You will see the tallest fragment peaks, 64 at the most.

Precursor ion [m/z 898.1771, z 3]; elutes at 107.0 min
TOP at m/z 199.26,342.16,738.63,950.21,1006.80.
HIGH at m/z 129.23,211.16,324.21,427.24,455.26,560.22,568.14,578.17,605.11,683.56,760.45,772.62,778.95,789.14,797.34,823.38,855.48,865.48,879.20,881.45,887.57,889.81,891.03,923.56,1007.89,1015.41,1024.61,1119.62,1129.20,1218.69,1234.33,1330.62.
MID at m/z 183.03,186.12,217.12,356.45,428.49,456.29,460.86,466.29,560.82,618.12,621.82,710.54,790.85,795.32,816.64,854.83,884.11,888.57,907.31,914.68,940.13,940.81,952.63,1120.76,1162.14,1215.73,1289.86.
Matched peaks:
mz,ion
760.45,y7
923.56,y8
1119.62,y10
560.22,y10^2
879.20,y16^2
914.68,y17^2
950.21,y18^2
1006.80,y19^2
324.21,b3
568.14,b5
865.48,b8
199.26,a2
1120.76,y10 13C
Best candidate: LIPLMILAALEGKPLPVYGDGLNER 0.90
Modifications: none; Formula: C124H206N30O34S; Monoisotopic mass: 2691.5033 Da; Error: +2.3 ppm; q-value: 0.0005; Precursor neutral mass: 2691.509 Da

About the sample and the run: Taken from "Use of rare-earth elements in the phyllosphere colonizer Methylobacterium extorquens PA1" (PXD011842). The sample is from Methylorubrum extorquens PA1. Recorded for this sample: strain: PA1; material: bacterial cells. Enzyme: trypsin. Measured on Orbitrap Fusion (HCD). Low-resolution MS/MS; allow 0.5 m/z on fragment masses.